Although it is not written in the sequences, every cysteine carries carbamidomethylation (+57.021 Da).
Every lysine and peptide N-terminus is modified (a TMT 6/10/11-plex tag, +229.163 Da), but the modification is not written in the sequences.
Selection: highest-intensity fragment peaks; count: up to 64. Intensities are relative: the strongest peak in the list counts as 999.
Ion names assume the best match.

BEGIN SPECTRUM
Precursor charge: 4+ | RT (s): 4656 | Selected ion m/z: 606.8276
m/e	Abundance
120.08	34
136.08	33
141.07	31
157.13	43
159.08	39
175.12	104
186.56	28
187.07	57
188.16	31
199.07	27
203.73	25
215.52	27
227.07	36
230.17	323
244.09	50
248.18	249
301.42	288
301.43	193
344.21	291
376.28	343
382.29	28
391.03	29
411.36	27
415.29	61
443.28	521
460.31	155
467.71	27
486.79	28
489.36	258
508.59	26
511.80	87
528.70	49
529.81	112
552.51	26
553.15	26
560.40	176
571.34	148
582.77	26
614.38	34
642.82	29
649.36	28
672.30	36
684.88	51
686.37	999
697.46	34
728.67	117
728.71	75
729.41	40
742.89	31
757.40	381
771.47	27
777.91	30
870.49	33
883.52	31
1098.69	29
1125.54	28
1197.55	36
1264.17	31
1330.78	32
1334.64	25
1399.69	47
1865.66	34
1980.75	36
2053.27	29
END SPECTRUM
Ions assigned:
686.37	b4
443.28	b2
757.40	b5
376.28	y1
230.17	intact tag
344.21	b1
489.36	y2
560.40	y3
571.34	b3
511.80	y7-17^2
415.29	a2
187.07	int(DA)
684.88	y10^2
244.09	int(QD)
729.41	a5
159.08	int(DA-28)
697.46	y4
870.49	b6
883.52	y6
777.91	y12^2
649.36	y9^2
Suggested sequence: NVQDAIADAEQ[+0.9840]RGEHALK (0.85); alternatively NVQDAIADAEQR[+0.9840]GEHALK (0.05)
Modified residues: deamidation on Q11
Theoretical neutral mass: 2423.2810 Da
Share of listed intensity explained: 63%
Taxon: Homo sapiens
Order not fixed by the main ion series: A7-D8, E10-R12, G13-E14

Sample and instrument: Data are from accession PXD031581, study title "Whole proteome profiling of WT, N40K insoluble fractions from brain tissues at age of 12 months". Sample origin: Mus musculus. Sample conditions: run type: fraction series; material: hippocampus; time: 12 months of age; extract: RIPA-insoluble fraction (8 M urea, 2% SDS); tmt mix: wild type and N40K transgenic; fraction: 30. Enzyme: trypsin. MS instrument: Q Exactive HF | fragmentation: HCD.